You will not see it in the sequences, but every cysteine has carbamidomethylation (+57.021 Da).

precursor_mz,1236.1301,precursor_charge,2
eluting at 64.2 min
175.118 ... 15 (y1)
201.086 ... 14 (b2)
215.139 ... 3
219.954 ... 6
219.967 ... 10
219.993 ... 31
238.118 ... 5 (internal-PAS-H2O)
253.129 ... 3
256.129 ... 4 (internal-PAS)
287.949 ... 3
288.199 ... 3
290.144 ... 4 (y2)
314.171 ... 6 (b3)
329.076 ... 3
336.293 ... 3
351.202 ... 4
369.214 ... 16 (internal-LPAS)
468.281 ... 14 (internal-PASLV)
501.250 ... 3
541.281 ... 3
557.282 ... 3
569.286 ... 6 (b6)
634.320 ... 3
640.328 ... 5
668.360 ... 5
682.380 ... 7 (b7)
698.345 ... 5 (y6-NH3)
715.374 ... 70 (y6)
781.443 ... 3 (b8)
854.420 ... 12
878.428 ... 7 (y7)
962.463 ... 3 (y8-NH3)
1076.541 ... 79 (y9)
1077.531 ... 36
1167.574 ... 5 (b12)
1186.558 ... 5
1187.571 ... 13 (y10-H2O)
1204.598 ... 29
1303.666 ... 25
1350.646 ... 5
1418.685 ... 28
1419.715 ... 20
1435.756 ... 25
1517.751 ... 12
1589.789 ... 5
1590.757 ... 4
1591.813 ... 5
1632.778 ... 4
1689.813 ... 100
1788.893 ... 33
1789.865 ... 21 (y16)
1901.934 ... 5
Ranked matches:
1. AELPASLVGDVDVEPTYPQTVDR: 0.90
Modifications: none; Calculated mass: 2470.2227 Da; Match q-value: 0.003; Organism: Drosophila melanogaster

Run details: The material is from Drosophila melanogaster. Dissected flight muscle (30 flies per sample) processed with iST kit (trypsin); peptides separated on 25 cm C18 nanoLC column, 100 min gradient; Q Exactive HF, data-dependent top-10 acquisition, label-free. The sample: material: flight muscle. Protease used: trypsin. Instrument: Q Exactive HF, HCD.